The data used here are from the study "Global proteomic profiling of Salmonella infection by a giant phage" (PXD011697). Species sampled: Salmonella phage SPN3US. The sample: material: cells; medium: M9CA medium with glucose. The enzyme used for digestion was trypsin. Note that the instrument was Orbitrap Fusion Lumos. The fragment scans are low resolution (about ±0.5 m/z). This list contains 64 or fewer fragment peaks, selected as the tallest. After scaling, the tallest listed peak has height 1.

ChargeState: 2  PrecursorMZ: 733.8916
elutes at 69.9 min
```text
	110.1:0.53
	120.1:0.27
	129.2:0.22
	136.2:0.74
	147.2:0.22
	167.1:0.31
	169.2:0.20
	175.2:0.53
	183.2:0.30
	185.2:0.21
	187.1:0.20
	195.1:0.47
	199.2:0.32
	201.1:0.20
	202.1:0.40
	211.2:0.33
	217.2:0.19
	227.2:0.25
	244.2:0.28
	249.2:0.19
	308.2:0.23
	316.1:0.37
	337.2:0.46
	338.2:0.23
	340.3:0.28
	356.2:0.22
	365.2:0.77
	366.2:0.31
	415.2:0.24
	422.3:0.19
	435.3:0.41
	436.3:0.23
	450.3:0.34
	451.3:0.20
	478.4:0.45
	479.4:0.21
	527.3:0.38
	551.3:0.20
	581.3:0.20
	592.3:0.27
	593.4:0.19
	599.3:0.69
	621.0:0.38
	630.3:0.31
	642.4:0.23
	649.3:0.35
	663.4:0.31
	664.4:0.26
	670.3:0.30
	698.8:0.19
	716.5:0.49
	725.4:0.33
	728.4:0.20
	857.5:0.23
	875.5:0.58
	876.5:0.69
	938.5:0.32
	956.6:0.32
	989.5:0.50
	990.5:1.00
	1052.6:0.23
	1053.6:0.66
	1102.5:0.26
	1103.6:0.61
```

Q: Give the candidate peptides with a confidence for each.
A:
* AVGHINPDLDFIR (firm, 99%)

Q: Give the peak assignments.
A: 110.1 = imm(H), 120.1 = imm(F), 175.2 = y(1), 337.2 = a(4), 365.2 = b(4), 435.3 = y(3), 478.4 = b(5), 592.3 = b(6), 663.4 = y(5), 857.5 = y(7)-H2O, 875.5 = y(7), 989.5 = y(8), 1102.5 = y(9)

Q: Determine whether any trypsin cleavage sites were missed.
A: Zero missed sites.

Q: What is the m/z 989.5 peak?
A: The peak at m/z 989.5 is y(8): the last 8 residues (NPDLDFIR), charge 1+.

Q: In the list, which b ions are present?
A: b4, b5 and b6.